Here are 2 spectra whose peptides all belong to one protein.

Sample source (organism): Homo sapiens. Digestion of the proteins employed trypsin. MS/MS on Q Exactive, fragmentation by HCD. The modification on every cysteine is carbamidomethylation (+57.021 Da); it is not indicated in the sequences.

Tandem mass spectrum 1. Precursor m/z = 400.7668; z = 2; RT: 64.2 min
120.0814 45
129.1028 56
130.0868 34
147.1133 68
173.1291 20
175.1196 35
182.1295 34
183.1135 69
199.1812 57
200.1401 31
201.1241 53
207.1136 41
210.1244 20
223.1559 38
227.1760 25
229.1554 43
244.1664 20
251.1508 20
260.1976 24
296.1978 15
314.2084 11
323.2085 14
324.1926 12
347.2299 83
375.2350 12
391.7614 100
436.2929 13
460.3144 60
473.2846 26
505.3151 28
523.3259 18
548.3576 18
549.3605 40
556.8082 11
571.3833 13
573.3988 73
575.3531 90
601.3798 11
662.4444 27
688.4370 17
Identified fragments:
391.7614,parent-H2O(2+)
347.2299,y3
573.3988,y5
147.1133,y1
460.3144,y4
129.1028,y1-H2O
130.0868,y1-NH3
200.1401,a2
260.1976,y2
210.1244,b2-H2O
523.3259,b5-H2O
296.1978,internal-LLS-H2O
323.2085,b3-H2O
436.2929,b4-H2O
324.1926,b3-NH3
314.2084,internal-LLS
Peptide call: QVLLSLK (firm)

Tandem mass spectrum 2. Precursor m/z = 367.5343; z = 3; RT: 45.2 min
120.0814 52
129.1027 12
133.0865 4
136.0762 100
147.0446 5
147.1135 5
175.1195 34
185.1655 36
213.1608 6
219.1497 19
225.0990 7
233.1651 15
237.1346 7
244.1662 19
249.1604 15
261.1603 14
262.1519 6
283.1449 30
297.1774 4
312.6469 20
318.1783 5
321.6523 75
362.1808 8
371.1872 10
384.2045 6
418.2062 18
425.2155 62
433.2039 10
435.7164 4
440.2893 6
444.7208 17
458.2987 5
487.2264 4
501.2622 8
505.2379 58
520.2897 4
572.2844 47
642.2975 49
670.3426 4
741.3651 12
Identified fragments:
321.6523,y6(2+)
505.2379,y5
120.0814,immonium F
642.2975,y6
185.1655,a2
175.1195,y1
312.6469,y6-H2O(2+)
418.2062,y4
444.7208,y8(2+)
233.1651,internal-LF-CO
261.1603,internal-LF
741.3651,y7
371.1872,y7(2+)
501.2622,y9(2+)
362.1808,y7-H2O(2+)
225.0990,internal-HS
237.1346,internal-VH
213.1608,b2
384.2045,internal-FVH
435.7164,y8-H2O(2+)
487.2264,y5-H2O
Peptide call: VLFVHSGADR (firm)

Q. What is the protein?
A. Chondroitin sulfate proteoglycan 4 (CSPG4, Q6UVK1).